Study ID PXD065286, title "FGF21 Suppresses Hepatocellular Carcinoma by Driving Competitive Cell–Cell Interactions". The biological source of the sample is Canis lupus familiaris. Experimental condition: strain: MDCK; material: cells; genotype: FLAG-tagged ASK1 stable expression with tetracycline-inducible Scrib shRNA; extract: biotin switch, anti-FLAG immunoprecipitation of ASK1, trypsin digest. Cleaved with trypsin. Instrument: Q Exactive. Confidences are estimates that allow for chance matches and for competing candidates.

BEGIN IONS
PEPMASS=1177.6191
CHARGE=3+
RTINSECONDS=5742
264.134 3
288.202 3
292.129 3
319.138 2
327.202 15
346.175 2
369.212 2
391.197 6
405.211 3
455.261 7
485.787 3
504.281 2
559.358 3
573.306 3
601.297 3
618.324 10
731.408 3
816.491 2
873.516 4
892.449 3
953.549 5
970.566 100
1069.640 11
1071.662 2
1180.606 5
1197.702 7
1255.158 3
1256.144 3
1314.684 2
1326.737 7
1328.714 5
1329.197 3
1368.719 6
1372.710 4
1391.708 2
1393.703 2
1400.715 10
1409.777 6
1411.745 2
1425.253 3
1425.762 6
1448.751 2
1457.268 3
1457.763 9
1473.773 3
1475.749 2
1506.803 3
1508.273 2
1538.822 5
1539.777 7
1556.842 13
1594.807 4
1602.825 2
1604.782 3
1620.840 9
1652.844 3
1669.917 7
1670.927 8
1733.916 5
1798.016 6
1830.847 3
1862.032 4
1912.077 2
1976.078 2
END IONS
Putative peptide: NIVQYLGSFSENGFIKIFM(ox)EQVPGGSLSALLR [very high, 99%]
Modified residues: oxidation on M19
Formula: C161H252N40O47S
Calculated mass: 3529.8279 Da
Precursor error: +2.1 ppm
Matched intensity: 80%
Cleavages seen: 18 of 31
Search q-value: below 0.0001
Source protein: mitogen-activated protein kinase kinase kinase (MAP3K5, A0A8C0M897)
Observed mass: 3529.835 Da
Residues the ladder does not order: N1-V3, G7-S8, S10-I15, G25-L27, S28-L30, L31-R32
Marked peaks: 288.202 (y2), 559.358 (y5), 816.491 (y8), 873.516 (y9), 970.566 (y10), 485.787 (y10^2), 1069.640 (y11), 1197.702 (y12), 1326.737 (y13), 1473.773 (y14), 1620.840 (y15), 1733.916 (y16), 1862.032 (y17), 1255.158 (y23^2), 1328.714 (y24^2), 1400.715 (y26^2), 1457.268 (y27^2), 1602.825 (y29^2), 327.202 (b3), 455.261 (b4), 618.324 (b5), 731.408 (b6), 953.549 (y10-NH3), 1409.777 (y14-CH4SO), 1556.842 (y15-CH4SO), 1669.917 (y16-CH4SO), 1798.016 (y17-CH4SO), 1368.719 (y26-CH4SO^2), 1391.708 (y26-H2O^2), 1448.751 (y27-NH3^2), 601.297 (b5-NH3), 264.134 (int. QY-CO), 292.129 (int. QY), 319.138 (int. NGF), 391.197 (int. VQY), 405.211 (int. QYL), 504.281 (int. IVQY), 1457.763 (y27^2+i), 1670.927 (y16-CH4SO+i)